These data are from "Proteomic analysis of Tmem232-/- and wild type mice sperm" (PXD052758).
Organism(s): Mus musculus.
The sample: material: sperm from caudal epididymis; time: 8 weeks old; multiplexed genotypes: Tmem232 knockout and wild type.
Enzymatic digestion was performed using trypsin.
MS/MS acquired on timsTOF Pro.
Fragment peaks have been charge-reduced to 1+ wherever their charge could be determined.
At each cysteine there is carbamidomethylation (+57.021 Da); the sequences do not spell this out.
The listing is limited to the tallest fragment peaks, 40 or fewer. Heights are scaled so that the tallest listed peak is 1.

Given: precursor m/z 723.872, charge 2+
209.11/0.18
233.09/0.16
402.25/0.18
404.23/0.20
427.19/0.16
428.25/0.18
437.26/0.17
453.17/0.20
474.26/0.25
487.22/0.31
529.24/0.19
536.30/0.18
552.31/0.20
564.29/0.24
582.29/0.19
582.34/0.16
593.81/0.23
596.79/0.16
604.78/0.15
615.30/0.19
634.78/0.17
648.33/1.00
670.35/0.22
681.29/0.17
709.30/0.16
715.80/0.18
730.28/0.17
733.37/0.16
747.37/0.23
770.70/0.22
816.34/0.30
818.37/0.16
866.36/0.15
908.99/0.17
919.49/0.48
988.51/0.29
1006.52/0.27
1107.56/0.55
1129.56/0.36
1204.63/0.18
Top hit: ELPTSTAVSSALDR
Conf.: 90%
Other contenders: none close
Modifications: none | Monoisotopic mass: 1445.7362 Da | Bond coverage: 6 of 13 | Protein's organism: Mus musculus | Order not fixed by the main ion series: E1-L2, T6-V8, A11-R14
Marked peaks: y4 = 474.26, y12-H2O 2+ = 593.81, y6 = 648.33, y9 = 919.49, y10-H2O = 988.51, y10 = 1006.52, y11 = 1107.56, y12 = 1204.63